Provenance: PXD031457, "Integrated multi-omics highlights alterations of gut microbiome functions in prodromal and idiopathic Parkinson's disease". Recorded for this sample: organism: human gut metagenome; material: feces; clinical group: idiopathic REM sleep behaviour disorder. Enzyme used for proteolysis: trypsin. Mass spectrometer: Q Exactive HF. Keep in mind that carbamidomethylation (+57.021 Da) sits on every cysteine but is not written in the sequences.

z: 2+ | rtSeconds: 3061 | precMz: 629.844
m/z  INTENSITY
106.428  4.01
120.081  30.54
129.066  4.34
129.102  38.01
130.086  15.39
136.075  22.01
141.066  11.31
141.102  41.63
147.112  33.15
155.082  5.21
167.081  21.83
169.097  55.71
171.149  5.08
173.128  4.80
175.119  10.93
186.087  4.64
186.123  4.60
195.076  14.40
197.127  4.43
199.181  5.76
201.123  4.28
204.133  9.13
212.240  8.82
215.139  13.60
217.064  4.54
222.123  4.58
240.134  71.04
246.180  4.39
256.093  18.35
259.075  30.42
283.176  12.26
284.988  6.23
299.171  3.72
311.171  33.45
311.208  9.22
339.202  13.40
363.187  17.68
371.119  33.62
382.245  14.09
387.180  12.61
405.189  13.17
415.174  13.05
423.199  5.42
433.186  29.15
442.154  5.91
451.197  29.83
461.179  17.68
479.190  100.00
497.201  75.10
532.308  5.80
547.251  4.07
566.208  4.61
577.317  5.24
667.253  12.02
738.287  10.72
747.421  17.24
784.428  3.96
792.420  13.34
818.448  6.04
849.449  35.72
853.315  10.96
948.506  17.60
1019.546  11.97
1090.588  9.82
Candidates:
1) APAAVGPYSQAVK (confidence 0.99)
Modifications: none
Elemental formula: C57H91N15O17
Theoretical neutral mass: 1257.6717 Da
Intensity explained: 40%
Order not fixed by the main ion series: A1-P2, P7-Y8, S9-A11
Ions assigned: y1-18 = 129.102, y1-17 = 130.086, immonium Y = 136.075, a2 = 141.102, y1 = 147.112, b2 = 169.097, b3-18 = 222.123, b3 = 240.134, y2 = 246.180, a4 = 283.176, internal-QAV = 299.171, b4 = 311.171, internal-PAAV = 339.202, y5 = 532.308, internal-PYSQA = 547.251, y7 = 792.420, y8 = 849.449, y9 = 948.506, y10 = 1019.546, y11 = 1090.588